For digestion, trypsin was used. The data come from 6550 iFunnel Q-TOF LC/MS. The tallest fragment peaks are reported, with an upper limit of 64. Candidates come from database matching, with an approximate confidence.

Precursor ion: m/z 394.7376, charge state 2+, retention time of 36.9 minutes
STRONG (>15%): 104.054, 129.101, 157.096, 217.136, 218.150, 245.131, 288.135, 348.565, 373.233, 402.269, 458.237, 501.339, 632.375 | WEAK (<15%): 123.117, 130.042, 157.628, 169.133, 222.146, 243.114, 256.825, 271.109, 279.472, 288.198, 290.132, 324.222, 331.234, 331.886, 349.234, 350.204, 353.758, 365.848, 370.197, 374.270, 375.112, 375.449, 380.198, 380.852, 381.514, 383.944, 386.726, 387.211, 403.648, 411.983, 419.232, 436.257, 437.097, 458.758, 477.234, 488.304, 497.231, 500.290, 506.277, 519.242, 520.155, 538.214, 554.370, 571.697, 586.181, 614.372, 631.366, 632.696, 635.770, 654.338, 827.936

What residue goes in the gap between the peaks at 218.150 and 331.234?
The spacing of 113.084 matches leucine or isoleucine (L/I), whose residue mass is 113.084.

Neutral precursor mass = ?
It is 787.461 Da, since (m/z − 1.00728) × 2 gives that value.

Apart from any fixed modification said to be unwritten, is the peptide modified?
Yes. On the peptide: carbamylation on the N-terminus.

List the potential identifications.
(carb)-LMVALAK
Conf.: good, 85%
Alternative assignments: none close

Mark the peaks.
104.05 imm. M, 129.10 a1, 157.10 b1, 218.15 y2, 288.14 b2, 331.23 y3, 387.21 b3, 402.27 y4, 458.24 b4, 501.34 y5, 632.38 y6

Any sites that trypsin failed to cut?
No, none.

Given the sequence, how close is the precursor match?
-2.5 ppm, based on a calculated m/z of 394.7386.

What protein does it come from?
Annexin A2 (ANXA2, P07355), residues 170 to 176; it is shared, with other genes numbering 1.